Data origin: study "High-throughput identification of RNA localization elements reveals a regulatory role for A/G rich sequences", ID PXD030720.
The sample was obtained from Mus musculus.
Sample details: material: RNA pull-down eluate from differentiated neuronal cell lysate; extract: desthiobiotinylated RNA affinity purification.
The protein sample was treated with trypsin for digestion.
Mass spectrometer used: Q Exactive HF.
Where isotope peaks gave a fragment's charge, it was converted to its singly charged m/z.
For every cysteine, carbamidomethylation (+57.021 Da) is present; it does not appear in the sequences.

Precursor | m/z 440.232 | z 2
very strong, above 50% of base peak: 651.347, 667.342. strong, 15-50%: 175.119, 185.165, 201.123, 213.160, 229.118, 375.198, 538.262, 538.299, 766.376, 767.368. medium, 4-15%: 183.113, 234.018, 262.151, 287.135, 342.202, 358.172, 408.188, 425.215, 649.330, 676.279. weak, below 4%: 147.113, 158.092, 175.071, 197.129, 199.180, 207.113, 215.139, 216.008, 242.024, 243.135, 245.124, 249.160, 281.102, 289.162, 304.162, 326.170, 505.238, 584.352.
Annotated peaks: 651.347 = y5, 538.262 = y4, 766.376 = y6, 175.119 = y1, 229.118 = b2, 375.198 = y3, 201.123 = a2, 342.202 = b3, 358.172 = y3-17, 287.135 = y2-17, 158.092 = y1-17, 304.162 = y2
Proposed peptide: IDIYAER, 99%
Modified residues: none
Chemical formula: C39H62N10O13
Monoisotopic mass: 878.4498 Da
Matched intensity: 45%
Cleavages seen: 6 of 6
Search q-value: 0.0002
Precursor neutral mass: 878.449 Da
Residues whose order the peaks leave open: none